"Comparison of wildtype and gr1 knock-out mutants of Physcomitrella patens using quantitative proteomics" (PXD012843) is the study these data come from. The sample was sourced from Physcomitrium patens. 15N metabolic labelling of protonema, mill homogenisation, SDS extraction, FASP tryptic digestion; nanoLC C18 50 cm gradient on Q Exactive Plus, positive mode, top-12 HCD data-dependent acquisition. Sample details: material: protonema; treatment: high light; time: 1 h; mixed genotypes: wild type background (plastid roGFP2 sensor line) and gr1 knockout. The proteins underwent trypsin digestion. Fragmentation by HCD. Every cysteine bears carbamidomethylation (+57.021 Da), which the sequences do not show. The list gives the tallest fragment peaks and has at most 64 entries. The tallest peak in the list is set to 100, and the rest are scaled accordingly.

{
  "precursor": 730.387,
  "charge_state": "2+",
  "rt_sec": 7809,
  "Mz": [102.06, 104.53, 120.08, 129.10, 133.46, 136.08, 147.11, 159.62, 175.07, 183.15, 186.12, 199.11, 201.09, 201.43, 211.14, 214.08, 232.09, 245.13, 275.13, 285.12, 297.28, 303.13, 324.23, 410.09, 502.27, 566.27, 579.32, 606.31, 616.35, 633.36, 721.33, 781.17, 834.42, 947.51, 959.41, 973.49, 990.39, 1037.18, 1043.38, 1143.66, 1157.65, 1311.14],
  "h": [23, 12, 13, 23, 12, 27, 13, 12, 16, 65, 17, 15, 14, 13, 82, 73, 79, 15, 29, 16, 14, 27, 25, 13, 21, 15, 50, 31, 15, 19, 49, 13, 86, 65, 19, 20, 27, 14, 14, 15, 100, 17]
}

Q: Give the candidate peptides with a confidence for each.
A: SSGAPLILDGDSSLK, probability 99%

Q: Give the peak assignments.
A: 147.11 [y1], 606.31 [y6], 721.33 [y7], 834.42 [y8], 947.51 [y9], 1157.65 [y11], 579.32 [y11²⁺], 175.07 [b2], 232.09 [b3], 303.13 [b4], 129.10 [y1-H2O], 214.08 [b3-H2O], 285.12 [b4-H2O], 275.13 [a4], 183.15 [PL-CO internal], 211.14 [PL internal], 324.23 [PLI internal]